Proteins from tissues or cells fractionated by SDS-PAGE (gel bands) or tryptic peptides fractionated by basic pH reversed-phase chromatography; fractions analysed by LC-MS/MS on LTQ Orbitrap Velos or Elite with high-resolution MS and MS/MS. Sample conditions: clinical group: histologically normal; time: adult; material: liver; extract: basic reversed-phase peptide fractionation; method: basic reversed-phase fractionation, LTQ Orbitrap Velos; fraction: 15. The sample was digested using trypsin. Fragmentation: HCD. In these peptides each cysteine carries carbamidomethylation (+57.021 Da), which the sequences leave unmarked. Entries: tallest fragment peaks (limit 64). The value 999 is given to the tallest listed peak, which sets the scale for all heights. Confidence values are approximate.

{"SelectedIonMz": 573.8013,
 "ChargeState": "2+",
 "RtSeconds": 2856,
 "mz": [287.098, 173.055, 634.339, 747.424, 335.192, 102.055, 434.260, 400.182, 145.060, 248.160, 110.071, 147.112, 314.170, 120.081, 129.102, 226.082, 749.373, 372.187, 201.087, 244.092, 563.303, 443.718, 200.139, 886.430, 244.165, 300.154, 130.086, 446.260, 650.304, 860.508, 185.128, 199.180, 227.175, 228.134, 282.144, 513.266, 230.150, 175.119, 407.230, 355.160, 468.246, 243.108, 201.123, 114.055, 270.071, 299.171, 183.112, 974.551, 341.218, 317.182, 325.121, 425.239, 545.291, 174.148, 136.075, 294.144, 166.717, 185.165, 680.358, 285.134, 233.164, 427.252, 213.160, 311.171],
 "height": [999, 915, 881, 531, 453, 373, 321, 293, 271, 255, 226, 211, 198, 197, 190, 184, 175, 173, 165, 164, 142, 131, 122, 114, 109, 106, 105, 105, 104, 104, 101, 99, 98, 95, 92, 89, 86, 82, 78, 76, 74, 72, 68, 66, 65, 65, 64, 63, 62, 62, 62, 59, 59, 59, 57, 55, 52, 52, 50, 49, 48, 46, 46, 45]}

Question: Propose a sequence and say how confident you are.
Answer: (+43.01)-Q(+0.98)NLIAEVSTK 98%

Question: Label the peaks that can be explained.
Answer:
102.055 → immonium E
129.102 → y1-H2O
130.086 → y1-NH3
145.060 → a1
147.112 → y1
173.055 → b1
185.128 → int IA
199.180 → int LI-CO
200.139 → int NL-CO
201.087 → int AE
227.175 → int LI
228.134 → int NL
230.150 → y2-H2O
248.160 → y2
270.071 → b2-NH3
282.144 → int AEV-H2O
287.098 → b2
300.154 → int AEV
314.170 → int IAE
317.182 → y3-H2O
335.192 → y3
341.218 → int NLI
372.187 → a3
400.182 → b3
427.252 → int LIAE
434.260 → y4
513.266 → b4
545.291 → y5-H2O
563.303 → y5
634.339 → y6
747.424 → y7
860.508 → y8
974.551 → y9